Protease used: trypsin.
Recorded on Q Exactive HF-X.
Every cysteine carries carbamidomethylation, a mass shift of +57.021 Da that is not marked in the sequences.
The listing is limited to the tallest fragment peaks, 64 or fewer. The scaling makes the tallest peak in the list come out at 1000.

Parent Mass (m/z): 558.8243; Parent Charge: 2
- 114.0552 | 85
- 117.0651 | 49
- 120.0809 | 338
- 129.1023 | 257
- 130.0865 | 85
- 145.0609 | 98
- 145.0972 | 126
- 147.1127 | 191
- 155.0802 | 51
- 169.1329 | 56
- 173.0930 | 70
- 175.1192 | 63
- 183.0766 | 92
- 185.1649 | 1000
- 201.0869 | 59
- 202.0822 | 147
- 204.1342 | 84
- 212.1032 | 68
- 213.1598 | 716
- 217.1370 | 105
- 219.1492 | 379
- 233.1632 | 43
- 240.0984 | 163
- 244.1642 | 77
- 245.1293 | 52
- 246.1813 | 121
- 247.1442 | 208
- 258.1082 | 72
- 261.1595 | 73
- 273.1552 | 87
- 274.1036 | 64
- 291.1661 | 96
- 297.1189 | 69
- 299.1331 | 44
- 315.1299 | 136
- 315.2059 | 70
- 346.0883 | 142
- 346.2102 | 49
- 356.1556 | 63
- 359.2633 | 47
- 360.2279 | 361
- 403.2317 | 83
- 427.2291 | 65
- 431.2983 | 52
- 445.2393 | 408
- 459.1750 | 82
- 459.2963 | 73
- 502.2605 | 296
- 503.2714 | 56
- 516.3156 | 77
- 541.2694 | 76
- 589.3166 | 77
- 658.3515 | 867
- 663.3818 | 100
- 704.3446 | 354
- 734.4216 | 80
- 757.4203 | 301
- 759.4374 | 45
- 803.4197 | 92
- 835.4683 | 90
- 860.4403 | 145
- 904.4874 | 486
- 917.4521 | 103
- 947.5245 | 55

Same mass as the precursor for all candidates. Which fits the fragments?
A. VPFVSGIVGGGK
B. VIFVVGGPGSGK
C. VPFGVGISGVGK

B, that is, VIFVVGGPGSGK. Matched b and y ion counts: 3 for A, 11 for B and 4 for C.

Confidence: firm, 99%
Annotation:
y1: 147.1127
y2: 204.1342
y3: 291.1661
y5: 445.2393
y6: 502.2605
y8: 658.3515
y9: 757.4203
y10: 904.4874
b2: 213.1598
b3: 360.2279
b4: 459.2963
y1-18: 129.1023
y1-17: 130.0865
y3-18: 273.1552
y5-18: 427.2291
y7-18: 541.2694
a2: 185.1649
a4: 431.2983
internal-GS-28: 117.0651
internal-GS: 145.0609
internal-GP: 155.0802
internal-GSG: 202.0822
internal-GGP: 212.1032
internal-FV-28: 219.1492
internal-IF-28: 233.1632
internal-FV: 247.1442
internal-IF: 261.1595
internal-GPGS: 299.1331
internal-FVV: 346.2102
internal-FVVG: 403.2317
imm(F): 120.0809